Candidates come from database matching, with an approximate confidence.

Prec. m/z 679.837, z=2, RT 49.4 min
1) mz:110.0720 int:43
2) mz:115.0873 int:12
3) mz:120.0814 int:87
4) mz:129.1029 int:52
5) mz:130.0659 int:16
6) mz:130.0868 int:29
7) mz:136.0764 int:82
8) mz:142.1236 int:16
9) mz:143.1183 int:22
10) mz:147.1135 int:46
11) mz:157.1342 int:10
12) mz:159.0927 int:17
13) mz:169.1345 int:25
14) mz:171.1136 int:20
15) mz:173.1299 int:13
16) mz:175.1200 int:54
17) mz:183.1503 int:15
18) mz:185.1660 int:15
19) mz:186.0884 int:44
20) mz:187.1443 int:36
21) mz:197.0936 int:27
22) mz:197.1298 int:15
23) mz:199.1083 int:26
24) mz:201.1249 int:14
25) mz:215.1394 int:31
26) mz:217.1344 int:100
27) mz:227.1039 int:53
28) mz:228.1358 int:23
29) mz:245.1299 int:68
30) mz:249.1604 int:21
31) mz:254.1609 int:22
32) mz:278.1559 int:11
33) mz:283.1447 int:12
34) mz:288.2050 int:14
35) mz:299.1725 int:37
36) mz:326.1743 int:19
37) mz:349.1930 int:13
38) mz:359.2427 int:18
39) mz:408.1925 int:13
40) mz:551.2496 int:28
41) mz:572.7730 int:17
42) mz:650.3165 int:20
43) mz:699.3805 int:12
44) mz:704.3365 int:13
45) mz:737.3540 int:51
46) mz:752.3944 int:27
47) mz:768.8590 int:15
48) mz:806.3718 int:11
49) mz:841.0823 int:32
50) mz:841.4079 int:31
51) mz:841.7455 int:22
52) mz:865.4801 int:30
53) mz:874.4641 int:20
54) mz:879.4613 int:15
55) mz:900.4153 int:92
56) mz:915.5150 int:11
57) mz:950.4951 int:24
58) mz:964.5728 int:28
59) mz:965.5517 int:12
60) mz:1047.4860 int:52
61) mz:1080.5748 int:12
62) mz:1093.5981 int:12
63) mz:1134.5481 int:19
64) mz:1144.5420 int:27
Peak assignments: 147.1135 y1+ +K, 278.1559 y2+ +M, 349.1930 y3+ +A, 551.2496 y5+ +SD, 650.3165 y6+ +V, 737.3540 y7+ +S, 900.4153 y8+ +Y, 1047.4860 y9+ +F, 1144.5420 y10+ +P, 572.7730 y10++, 215.1394 b2+ +LT, 129.1029 y1-H2O+, 130.0868 y1-NH3+, 197.1298 b2-H2O+, 187.1443 a2+, 408.1925 internal-PFY, 120.0814 imm F, 136.0764 imm Y
Candidate: LTPFYSVSDAMK, probability 99%
Calculated mass: 1357.6588 Da | Intensity explained: 38% | Order not shown by the fragments: L1-T2, S8-D9

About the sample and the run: Protease: trypsin. The method of fragmentation was HCD.